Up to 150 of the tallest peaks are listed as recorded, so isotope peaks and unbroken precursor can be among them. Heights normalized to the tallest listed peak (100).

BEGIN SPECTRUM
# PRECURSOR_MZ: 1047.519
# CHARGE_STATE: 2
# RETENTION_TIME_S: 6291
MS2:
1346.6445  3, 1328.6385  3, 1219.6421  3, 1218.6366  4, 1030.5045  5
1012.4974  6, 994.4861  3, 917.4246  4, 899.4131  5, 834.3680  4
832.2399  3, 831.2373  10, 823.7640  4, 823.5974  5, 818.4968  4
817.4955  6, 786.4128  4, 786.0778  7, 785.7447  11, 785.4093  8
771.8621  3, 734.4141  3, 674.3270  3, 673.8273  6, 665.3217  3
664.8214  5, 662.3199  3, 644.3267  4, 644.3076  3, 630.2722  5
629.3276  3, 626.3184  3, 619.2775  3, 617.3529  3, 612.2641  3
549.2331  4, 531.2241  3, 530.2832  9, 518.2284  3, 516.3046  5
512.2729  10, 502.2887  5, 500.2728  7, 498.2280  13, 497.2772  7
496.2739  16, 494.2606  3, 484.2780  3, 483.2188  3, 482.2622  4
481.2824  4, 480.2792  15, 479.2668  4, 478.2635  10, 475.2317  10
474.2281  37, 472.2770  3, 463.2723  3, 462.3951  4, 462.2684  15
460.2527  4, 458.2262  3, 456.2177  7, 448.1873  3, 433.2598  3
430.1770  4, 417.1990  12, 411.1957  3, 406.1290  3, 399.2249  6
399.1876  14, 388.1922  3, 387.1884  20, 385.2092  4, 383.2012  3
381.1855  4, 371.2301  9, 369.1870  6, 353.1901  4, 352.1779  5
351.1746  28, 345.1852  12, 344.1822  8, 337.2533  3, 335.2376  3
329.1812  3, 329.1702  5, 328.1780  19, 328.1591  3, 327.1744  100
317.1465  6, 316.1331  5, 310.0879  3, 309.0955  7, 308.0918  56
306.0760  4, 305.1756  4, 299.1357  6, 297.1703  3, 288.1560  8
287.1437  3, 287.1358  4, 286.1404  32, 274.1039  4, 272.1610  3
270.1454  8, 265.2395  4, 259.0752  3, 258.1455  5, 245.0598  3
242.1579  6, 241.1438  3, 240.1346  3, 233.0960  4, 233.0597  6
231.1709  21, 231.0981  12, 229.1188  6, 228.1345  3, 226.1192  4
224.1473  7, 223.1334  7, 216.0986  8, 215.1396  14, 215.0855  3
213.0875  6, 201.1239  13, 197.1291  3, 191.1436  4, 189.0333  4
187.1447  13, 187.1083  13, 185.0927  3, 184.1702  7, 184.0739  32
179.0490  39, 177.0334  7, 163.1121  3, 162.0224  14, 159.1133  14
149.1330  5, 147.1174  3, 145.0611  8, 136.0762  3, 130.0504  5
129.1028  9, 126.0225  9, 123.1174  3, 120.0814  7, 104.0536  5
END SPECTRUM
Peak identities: 231.1709 y2 +IV, 516.3046 y5 +LGD, 617.3529 y6 +T, 187.1083 b2 +SV, 288.1560 b3 +T, 417.1990 b4 +E, 530.2832 b5 +L, 644.3267 b6 +N, 917.4246 b9 +GDT, 1030.5045 b10 +I, 1346.6445 b13 +TNT, 385.2092 y4-H2O, 270.1454 b3-H2O, 399.1876 b4-H2O, 512.2729 b5-H2O, 626.3184 b6-H2O, 899.4131 b9-H2O, 1012.4974 b10-H2O, 1328.6385 b13-H2O, 159.1133 a2, 502.2887 a5, 104.0536 imm. M
Best match: SVTELNGDTITNTMTLGDIV - fairly high, 90%
Formula: C87H148N22O35S | Matched intensity: 14% | Backbone bonds with an ion: 11 of 19 | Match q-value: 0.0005 | Organism: Mus musculus | Order not fixed by the main ion series: S1-V2, G7-T9, T11-T13, L16-D18, I19-V20

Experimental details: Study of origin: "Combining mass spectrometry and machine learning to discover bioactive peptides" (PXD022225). The sample is from Mus musculus. Sample details: material: liver; strain: C57BL/KS; genotype: Lepr db/+; health: lean control; time: age 15 weeks. Sample preparation did not include digestion with a protease. Fragmentation method: HCD.